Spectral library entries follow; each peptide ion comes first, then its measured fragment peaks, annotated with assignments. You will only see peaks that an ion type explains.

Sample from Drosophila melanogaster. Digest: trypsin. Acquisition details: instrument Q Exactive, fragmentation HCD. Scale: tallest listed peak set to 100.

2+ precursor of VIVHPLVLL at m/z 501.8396
* mz[110.071] = 100 = immonium H
* mz[132.102] = 94 = y1
* mz[185.165] = 45 = a2
* mz[213.160] = 25 = b2
* mz[227.175] = 17 = y2-H2O
* mz[245.186] = 39 = y2
* mz[310.212] = 31 = int(PLV)
* mz[350.218] = 13 = int(IVH)
* mz[421.293] = 28 = a4
* mz[423.298] = 11 = int(PLVL)
* mz[447.271] = 19 = int(IVHP)
* mz[449.287] = 83 = b4
* mz[546.339] = 21 = b5
* mz[631.431] = 17 = a6
* mz[659.424] = 59 = b6
* mz[730.496] = 23 = a7
* mz[758.491] = 77 = b7
* mz[871.570] = 8 = b8
Match confidence: 98%

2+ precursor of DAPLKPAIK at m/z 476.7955
* mz[129.102] = 100 = y1-H2O
* mz[130.086] = 47 = y1-NH3
* mz[147.113] = 84 = y1
* mz[159.076] = 70 = a2
* mz[187.071] = 18 = b2
* mz[260.197] = 14 = y2
* mz[282.181] = 12 = int(APL)
* mz[339.239] = 12 = int(PLK)
* mz[383.763] = 98 = y7^2+
* mz[410.275] = 11 = y4-H2O
* mz[428.286] = 54 = y4
* mz[556.382] = 28 = y5
* mz[620.414] = 14 = int(PLKPAI)
* mz[669.467] = 27 = y6
* mz[766.521] = 26 = y7
Match confidence: 99%

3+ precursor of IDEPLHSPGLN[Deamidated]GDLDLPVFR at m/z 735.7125
* mz[102.055] = 19 = immonium E
* mz[110.072] = 61 = immonium H
* mz[120.081] = 56 = immonium F
* mz[175.119] = 28 = y1
* mz[201.123] = 61 = a2
* mz[229.118] = 87 = b2
* mz[259.657] = 13 = y4^2+
* mz[288.082] = 31 = int(N[Deamidated]GD)
* mz[518.310] = 100 = y4
* mz[631.392] = 86 = y5
* mz[705.356] = 12 = b6
* mz[746.418] = 67 = y6
* mz[792.389] = 16 = b7
* mz[859.506] = 22 = y7
* mz[1031.552] = 27 = y9
* mz[1146.577] = 25 = y10
* mz[1413.731] = 18 = y13
Match confidence: 99%

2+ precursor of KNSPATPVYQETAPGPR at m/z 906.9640
* mz[101.109] = 5 = a1
* mz[175.119] = 5 = y1
* mz[225.135] = 4 = b2-H2O
* mz[226.118] = 12 = b2-NH3
* mz[238.117] = 5 = int(SPA-H2O)
* mz[243.145] = 13 = b2
* mz[252.133] = 5 = int(PGP)
* mz[256.129] = 5 = int(SPA)
* mz[270.144] = 14 = int(PAT)
* mz[312.166] = 4 = b3-H2O
* mz[313.149] = 8 = b3-NH3
* mz[330.177] = 16 = b3
* mz[357.176] = 6 = int(SPAT)
* mz[409.218] = 11 = b4-H2O
* mz[426.245] = 17 = y4
* mz[480.260] = 3 = b5-H2O
* mz[497.283] = 7 = y5
* mz[498.269] = 4 = b5
* mz[581.305] = 7 = b6-H2O
* mz[582.294] = 7 = b6-NH3
* mz[598.330] = 11 = y6
* mz[599.314] = 15 = b6
* mz[607.808] = 5 = y11^2+
* mz[658.831] = 4 = b12^2+
* mz[727.370] = 7 = y7
* mz[733.380] = 4 = y14-H2O^2+
* mz[742.383] = 4 = y14^2+
* mz[742.880] = 5 = b14^2+
* mz[855.433] = 11 = y8
* mz[897.957] = 7 = precursor-H2O^2+
* mz[898.454] = 13 = precursor-NH3^2+
* mz[1018.495] = 16 = y9
* mz[1117.566] = 5 = y10
* mz[1214.614] = 100 = y11
* mz[1315.659] = 16 = y12
* mz[1386.696] = 9 = y13
* mz[1483.751] = 34 = y14
* mz[1570.787] = 14 = y15
* mz[1684.839] = 6 = y16
Match confidence: 99%